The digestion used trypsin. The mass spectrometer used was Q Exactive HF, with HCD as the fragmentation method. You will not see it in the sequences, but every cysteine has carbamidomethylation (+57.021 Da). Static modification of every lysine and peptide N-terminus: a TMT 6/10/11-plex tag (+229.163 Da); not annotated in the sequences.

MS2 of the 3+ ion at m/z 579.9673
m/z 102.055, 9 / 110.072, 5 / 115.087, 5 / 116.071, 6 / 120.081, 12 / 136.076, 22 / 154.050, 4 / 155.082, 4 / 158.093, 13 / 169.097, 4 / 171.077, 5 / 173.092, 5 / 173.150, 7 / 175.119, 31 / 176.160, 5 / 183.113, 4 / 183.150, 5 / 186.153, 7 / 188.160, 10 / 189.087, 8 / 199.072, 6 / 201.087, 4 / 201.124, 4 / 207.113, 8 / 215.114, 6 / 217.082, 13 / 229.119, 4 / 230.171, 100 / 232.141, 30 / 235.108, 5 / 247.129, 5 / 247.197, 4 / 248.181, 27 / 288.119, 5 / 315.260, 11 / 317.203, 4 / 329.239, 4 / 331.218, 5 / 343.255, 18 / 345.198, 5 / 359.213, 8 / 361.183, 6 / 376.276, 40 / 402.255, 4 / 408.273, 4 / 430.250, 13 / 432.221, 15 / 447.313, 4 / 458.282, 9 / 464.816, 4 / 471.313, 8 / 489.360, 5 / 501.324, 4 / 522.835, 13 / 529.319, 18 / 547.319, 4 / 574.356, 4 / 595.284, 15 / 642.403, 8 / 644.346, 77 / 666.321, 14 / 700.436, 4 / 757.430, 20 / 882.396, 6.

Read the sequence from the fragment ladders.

Precursor at m/z 579.9673 and 3+, hence neutral mass 1736.880 Da.

y ladder from the C-terminus, baseline water + proton = 19.018:
y1 175.119: +156.101 = R
y2 232.141: +57.022 = G
y3 361.183: +129.042 = E
y4 432.221: +71.038 = A
y5 595.284: +163.063 = Y
y6 666.321: +71.037 = A
y8 882.396: +216.075 = a gap, perhaps D + T, or E + S
Gap between the last y ion and the whole peptide (MH+): 855.49 = residues not identified by this step

We read the b series from the N-terminus, starting from a proton (1.007):
b1 359.213: +358.206 = E with the terminal +229.16
b2 430.250: +71.037 = A
b3 529.319: +99.069 = V
b4 644.346: +115.027 = D
b5 757.430: +113.084 = L/I

Given the precursor mass, the b ion at 757.430 and the y ion at 882.396 break bonds that are 99.07 apart: V

From these steps alone: EAVDLV{216.075}AYAEGR. L stands for leucine or isoleucine, which have the same mass.

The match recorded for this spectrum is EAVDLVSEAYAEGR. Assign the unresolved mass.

216.075 = SE (calculated 216.075)
Calculated mass 1736.878 Da; observed 1736.880 Da.

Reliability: near certain, 99%
Peak labels: 175.119 [y(1)]; 232.141 [y(2)]; 361.183 [y(3)]; 432.221 [y(4)]; 595.284 [y(5)]; 666.321 [y(6)]; 882.396 [y(8)]; 359.213 [b(1)]; 430.250 [b(2)]; 529.319 [b(3)]; 644.346 [b(4)]; 757.430 [b(5)]; 158.093 [y(1)-NH3]; 215.114 [y(2)-NH3]; 331.218 [a(1)]; 402.255 [a(2)]; 501.324 [a(3)]; 173.092 [internal-EA-CO]; 189.087 [internal-SE-CO]; 199.072 [internal-SE-H2O]; 201.087 [internal-EA]; 201.124 [internal-DL-CO]; 207.113 [internal-AY-CO]; 217.082 [internal-SE]; 229.119 [internal-DL]; 235.108 [internal-AY]; 288.119 [internal-SEA]; 102.055 [imm. E]; 136.076 [imm. Y]; 230.171 [cleaved tag]